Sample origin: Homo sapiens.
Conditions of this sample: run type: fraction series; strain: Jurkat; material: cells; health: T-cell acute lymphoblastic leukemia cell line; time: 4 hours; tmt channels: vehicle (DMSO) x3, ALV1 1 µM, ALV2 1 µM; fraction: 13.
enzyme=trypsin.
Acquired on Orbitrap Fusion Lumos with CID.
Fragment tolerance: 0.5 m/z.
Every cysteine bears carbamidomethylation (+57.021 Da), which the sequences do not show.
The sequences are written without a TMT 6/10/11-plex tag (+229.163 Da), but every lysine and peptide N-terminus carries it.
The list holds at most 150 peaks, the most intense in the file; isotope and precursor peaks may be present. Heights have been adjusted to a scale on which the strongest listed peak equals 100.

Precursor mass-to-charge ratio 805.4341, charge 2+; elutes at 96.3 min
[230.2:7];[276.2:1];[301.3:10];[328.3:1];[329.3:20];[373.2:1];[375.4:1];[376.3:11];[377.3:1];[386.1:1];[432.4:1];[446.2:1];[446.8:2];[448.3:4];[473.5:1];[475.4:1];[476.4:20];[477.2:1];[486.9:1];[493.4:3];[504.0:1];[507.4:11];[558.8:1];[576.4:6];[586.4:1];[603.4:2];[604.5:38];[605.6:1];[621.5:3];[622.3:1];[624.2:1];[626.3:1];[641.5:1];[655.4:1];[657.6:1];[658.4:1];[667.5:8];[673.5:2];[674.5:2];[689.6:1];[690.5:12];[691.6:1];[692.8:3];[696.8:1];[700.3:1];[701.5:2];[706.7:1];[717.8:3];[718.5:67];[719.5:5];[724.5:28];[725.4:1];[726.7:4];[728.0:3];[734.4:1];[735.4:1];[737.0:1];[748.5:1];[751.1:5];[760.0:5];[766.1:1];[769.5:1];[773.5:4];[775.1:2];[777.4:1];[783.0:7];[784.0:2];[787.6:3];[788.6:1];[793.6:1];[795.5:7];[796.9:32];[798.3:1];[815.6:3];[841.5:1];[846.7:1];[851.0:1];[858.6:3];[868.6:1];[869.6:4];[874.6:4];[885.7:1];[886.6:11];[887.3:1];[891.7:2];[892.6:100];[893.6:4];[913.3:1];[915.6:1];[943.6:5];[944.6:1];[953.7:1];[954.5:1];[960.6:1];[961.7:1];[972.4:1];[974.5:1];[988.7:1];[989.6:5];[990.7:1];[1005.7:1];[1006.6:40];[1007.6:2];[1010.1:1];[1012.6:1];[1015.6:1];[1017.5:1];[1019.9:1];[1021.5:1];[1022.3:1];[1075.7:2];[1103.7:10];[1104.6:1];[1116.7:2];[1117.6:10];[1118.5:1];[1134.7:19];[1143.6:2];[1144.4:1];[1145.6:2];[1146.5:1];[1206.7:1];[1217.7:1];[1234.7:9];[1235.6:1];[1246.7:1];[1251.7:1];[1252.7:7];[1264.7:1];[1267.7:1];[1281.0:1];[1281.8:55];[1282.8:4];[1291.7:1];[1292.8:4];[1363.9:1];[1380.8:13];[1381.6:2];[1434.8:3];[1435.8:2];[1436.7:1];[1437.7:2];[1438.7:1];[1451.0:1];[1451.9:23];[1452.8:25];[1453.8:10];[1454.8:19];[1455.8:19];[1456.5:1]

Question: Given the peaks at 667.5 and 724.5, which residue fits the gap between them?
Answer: Taking the difference yields 57.0, in agreement with glycine (G), residue mass 57.0.

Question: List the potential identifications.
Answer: VFQNPAGCMK, firm

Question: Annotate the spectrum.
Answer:
a1: 301.3
b1: 329.3
y1: 376.3
y1 M+1: 377.3
y6²⁺: 446.8
a2: 448.3
b2: 476.4
b2 M+1: 477.2
y2: 507.4
a3: 576.4
b3: 604.5
b3 M+1: 605.6
y3: 667.5
a4: 690.5
b4: 718.5
b4 M+1: 719.5
y4: 724.5
y4 M+1: 725.4
a5: 787.6
y5: 795.5
precursor-H2O²⁺: 796.9
b5: 815.6
a6: 858.6
b6-NH3: 869.6
y6-H2O: 874.6
b6: 886.6
y6: 892.6
y6 M+1: 893.6
b7: 943.6
b7 M+1: 944.6
y7-NH3: 989.6
y7-NH3 M+1: 990.7
y7: 1006.6
y7 M+1: 1007.6
b8: 1103.7
b8 M+1: 1104.6
y8-NH3: 1117.6
y8-NH3 M+1: 1118.5
y8: 1134.7
b9: 1234.7
b9 M+1: 1235.6
y9: 1281.8
y9 M+1: 1282.8

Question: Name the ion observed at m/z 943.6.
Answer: You are looking at b7 at m/z 943.6, which corresponds to the first 7 residues (VFQNPAG), charge 1+.

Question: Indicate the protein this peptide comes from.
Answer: ADP-ribosylation factor-binding protein GGA2 (GGA2, Q9UJY4), residues 336 to 345.

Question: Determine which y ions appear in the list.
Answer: y1, y2, y3, y4, y5, y6, y7, y8 and y9.